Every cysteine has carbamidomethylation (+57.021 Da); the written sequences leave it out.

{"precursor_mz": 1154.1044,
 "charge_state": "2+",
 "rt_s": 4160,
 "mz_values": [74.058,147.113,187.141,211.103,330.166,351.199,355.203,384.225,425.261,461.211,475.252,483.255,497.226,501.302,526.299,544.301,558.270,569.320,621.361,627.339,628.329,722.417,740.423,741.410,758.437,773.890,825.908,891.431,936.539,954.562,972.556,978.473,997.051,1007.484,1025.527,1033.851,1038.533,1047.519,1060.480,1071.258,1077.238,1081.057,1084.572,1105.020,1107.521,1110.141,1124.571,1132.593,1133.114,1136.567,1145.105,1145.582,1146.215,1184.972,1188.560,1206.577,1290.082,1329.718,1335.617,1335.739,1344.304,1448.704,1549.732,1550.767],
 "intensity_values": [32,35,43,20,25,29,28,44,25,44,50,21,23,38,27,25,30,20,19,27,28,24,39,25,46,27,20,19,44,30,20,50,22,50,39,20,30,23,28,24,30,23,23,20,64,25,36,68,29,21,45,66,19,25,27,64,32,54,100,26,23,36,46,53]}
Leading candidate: [Carbamyl]-TLTGKTITLEVESSDTIDNVK
Confidence: 0.65
Alternatives: TLTGK[Carbamyl]TITLEVESSDTIDNVK (prob. 0.25)
The doubt is over which residue is modified.
Precursor neutral mass: 2306.194 Da
Identified fragments (best match): 1335.617 y12+, 1145.582 precursor-NH3++, 1107.521 y10+, 1206.577 y11+, 1329.718 b12+, 978.473 y9+, 475.252 y4+, 758.437 b7+, 1549.732 y14+, 1145.105 precursor-H2O++, 740.423 b7-H2O+, 1025.527 y19++, 1448.704 y13+, 147.113 y1+, 954.562 b9-H2O+, 628.329 b6-NH3+, 627.339 b6-H2O+, 1188.560 y11-H2O+, 526.299 b5-H2O+, 330.166 DTI internal, 741.410 b7-NH3+, 544.301 b5+, 1081.057 b20++, 1084.572 b10-NH3+, 972.556 b9+, 891.431 y8+

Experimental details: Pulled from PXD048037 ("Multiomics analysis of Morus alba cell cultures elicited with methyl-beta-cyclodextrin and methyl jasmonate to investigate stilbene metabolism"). The analysed material came from Morus alba. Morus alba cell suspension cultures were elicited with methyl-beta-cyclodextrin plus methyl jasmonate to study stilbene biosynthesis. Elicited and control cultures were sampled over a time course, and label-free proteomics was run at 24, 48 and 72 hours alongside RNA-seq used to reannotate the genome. Lyophilized cells washed, phenol protein extraction, methanol/ammonium acetate precipitation, trypsin digestion, C18 cleanup; Agilent 1290 UHPLC with AdvanceBio Peptide mapping column, 3-40% ACN gradient, 6550 iFunnel Q-TOF, Auto MS/MS top 20, label-free. Conditions of this sample: material: suspension culture cells; extract: total protein, phenol extraction, tryptic digest. Peptides were produced with trypsin as the protease. Recorded with CID fragmentation (instrument: 6550 iFunnel Q-TOF LC/MS).